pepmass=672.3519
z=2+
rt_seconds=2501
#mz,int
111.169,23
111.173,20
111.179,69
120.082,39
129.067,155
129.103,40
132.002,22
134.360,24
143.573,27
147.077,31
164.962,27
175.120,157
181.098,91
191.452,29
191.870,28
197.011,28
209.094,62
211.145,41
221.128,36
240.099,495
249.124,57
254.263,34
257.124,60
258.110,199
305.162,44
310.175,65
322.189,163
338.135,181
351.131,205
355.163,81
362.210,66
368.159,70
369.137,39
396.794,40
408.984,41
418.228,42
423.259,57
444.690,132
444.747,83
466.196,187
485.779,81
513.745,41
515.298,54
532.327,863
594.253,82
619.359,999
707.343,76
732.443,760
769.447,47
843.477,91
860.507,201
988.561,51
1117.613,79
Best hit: EPEQQLSPIFR [0.99]
Modified residues: none | Elemental formula: C60H94N16O19 | Calculated mass: 1342.6881 Da | Mass error: +0.8 ppm | Bonds covered: 8 of 10 | Observed mass: 1342.689 Da | Residues whose order the peaks leave open: E1-P2, P8-I9
Fragment ions: 120.082: imm F, 175.120: y1, 209.094: b2-H2O, 211.145: internal-PI, 240.099: internal-EQ-H2O, 257.124: internal-QQ, 258.110: internal-EQ, 305.162: y2-NH3, 322.189: y2, 338.135: b3-H2O, 355.163: internal-PEQ, 466.196: b4-H2O, 485.779: y8-H2O 2+, 515.298: y4-NH3, 532.327: y4, 594.253: b5-H2O, 619.359: y5, 707.343: b6-H2O, 732.443: y6, 843.477: y7-NH3, 860.507: y7, 988.561: y8, 1117.613: y9

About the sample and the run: Sampled organism(s): Homo sapiens. Fragment ions were generated by HCD.